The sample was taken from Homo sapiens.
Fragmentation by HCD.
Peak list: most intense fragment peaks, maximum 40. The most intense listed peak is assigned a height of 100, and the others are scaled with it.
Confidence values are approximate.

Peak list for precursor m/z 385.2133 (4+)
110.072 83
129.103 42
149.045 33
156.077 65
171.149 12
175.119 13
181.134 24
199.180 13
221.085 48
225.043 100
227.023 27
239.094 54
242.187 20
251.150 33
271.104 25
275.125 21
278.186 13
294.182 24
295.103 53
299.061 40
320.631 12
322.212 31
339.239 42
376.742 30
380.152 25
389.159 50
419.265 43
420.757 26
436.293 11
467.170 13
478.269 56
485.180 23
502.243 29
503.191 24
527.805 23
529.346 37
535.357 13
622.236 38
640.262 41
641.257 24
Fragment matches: y1 +H 156.077, y2 +D 271.104, y4 +TM 503.191, y5++ +H 320.631, y6++ +H 389.159, y8++ +LL 502.243, b2 +KL 242.187, b3 +P 339.239, b4 +P 436.293, b5 +V 535.357, y4-H2O 485.180, y5-H2O 622.236, y6-H2O++ 380.152, b3-NH3 322.212, b4-NH3 419.265, internal LH 251.150, internal HH 275.125, internal PPV 294.182, H immonium 110.072
Ranked matches:
* KLPPVLLHHTMDH [99%]
Chemical formula: C70H112N20O17S; Calculated mass: 1536.8235 Da; Source protein: Syntenin-2 (SDCBP2, Q9H190); Protein's organism: Homo sapiens